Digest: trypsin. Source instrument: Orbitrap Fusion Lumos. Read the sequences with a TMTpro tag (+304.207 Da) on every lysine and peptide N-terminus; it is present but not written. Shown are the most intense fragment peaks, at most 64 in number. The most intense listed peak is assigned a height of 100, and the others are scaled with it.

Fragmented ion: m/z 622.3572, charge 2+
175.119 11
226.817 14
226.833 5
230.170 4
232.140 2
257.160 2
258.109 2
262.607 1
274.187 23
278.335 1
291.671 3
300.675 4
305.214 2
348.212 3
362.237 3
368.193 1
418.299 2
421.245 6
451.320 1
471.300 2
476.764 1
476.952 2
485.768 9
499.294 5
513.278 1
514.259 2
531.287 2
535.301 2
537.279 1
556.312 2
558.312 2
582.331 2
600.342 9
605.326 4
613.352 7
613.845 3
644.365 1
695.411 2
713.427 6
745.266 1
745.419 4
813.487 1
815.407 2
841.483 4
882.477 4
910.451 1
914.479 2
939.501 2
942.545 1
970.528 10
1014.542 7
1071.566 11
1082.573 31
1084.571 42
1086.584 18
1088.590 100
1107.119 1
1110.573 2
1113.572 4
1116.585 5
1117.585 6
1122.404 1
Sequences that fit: {"GHTIQEVR": 0.99}
PTMs: only the fixed ones; Calculated mass: 1242.7005 Da; Backbone bonds with an ion: 7 of 7; Observed mass: 1242.700 Da; Order taken from the database: none
Fragment ions: 175.119 is y1 +R; 274.187 is y2 +V; 531.287 is y4 +QE; 644.365 is y5 +I; 745.419 is y6 +T; 882.477 is y7 +H; 362.237 is b1 +G; 499.294 is b2 +H; 600.342 is b3 +T; 713.427 is b4 +I; 841.483 is b5 +Q; 421.245 is b5++; 970.528 is b6 +E; 485.768 is b6++; 535.301 is b7++ +V; 257.160 is y2-NH3; 513.278 is y4-H2O; 514.259 is y4-NH3; 582.331 is b3-H2O; 695.411 is b4-H2O; 348.212 is b4-H2O++; 476.764 is b6-H2O++; 471.300 is a2; 813.487 is a5; 613.352 is p-H2O++; 613.845 is p-NH3++; 305.214 is tag ion